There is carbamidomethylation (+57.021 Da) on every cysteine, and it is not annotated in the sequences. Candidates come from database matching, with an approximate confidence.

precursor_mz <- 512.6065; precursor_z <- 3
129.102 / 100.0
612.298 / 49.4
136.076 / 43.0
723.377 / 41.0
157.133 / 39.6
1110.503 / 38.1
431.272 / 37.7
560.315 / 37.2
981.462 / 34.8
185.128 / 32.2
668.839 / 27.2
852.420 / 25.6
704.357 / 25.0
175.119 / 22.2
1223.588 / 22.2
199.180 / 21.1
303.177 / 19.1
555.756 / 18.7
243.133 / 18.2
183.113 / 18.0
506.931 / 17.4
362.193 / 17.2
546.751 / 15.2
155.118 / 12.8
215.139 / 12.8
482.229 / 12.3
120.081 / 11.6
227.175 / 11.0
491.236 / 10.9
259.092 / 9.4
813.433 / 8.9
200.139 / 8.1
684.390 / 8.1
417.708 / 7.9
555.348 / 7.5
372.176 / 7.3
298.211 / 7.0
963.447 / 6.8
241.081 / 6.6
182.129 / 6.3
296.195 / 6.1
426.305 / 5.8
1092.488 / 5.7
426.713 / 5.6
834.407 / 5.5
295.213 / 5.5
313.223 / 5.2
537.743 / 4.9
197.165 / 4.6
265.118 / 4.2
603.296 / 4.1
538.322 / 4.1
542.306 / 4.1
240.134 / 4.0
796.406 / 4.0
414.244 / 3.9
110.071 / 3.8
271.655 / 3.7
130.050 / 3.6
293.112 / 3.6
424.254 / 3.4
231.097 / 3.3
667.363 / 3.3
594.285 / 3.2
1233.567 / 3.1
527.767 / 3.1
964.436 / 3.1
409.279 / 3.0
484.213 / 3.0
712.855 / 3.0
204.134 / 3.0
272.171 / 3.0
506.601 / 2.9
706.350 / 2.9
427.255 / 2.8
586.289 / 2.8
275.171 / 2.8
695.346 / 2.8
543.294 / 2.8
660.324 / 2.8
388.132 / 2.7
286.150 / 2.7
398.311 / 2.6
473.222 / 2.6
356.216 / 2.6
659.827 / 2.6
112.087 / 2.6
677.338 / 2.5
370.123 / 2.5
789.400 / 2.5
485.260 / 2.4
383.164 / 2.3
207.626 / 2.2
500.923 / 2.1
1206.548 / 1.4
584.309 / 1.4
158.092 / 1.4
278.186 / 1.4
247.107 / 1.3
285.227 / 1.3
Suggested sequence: KAILEEEYEKQR
ID confidence: 0.99
Mods: none
Matched intensity: 81%
Order not shown by the fragments: none
Marked peaks: 612.298 is y9++ | 136.076 is immonium Y | 723.377 is y5 | 157.133 is internal AI-CO | 1110.503 is y8 | 431.272 is y3 | 560.315 is y4 | 981.462 is y7 | 185.128 is internal AI | 668.839 is y10++ | 852.420 is y6 | 704.357 is y11++ | 175.119 is y1 | 1223.588 is y9 | 199.180 is internal IL-CO | 303.177 is y2 | 555.756 is y8++ | 243.133 is internal LE | 183.113 is b2-NH3 | 506.931 is precursor-NH3+++ | 362.193 is y5++ | 546.751 is y8-H2O++ | 215.139 is internal LE-CO | 482.229 is y7-H2O++ | 227.175 is internal IL | 491.236 is y7++ | 259.092 is internal EE | 813.433 is b7 | 200.139 is b2 | 684.390 is b6 | 417.708 is y6-H2O++ | 555.348 is b5 | 372.176 is internal LEE | 298.211 is internal AIL | 963.447 is y7-H2O | 241.081 is internal EE-H2O | 182.129 is b2-H2O | 296.195 is b3-NH3 | 426.305 is b4 | 1092.488 is y8-H2O | 426.713 is y6++ | 834.407 is y6-H2O | 295.213 is b3-H2O | 313.223 is b3 | 265.118 is internal EY-CO | 603.296 is y9-H2O++ | 538.322 is b5-NH3 | 542.306 is y4-H2O | 796.406 is b7-NH3 | 414.244 is y3-NH3 | 271.655 is y4-H2O++ | 293.112 is internal EY | 231.097 is internal EE-CO | 667.363 is b6-NH3 | 964.436 is y7-NH3 | 409.279 is b4-NH3 | 506.601 is precursor-H2O+++ | 706.350 is y5-NH3 | 427.255 is internal AILE | 695.346 is y11-H2O++ | 660.324 is y10-NH3++ | 388.132 is internal EEE | 286.150 is y2-NH3 | 398.311 is a4 | 356.216 is internal ILE | 112.087 is immonium R-NH3 | 370.123 is internal EEE-H2O | 485.260 is internal ILEE | 207.626 is y3-NH3++ | 158.092 is y1-NH3 | 285.227 is a3

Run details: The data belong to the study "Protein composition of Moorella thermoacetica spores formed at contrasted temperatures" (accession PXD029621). The sample was prepared from Moorella thermoacetica ATCC 39073. Experimental condition: strain: ATCC 39073; material: spores; treatment: sporulation at 55 °C; medium: meat liver agar; extract: total spore protein extract. The protease here was trypsin. Spectra from Exactive Plus, fragmentation method HCD.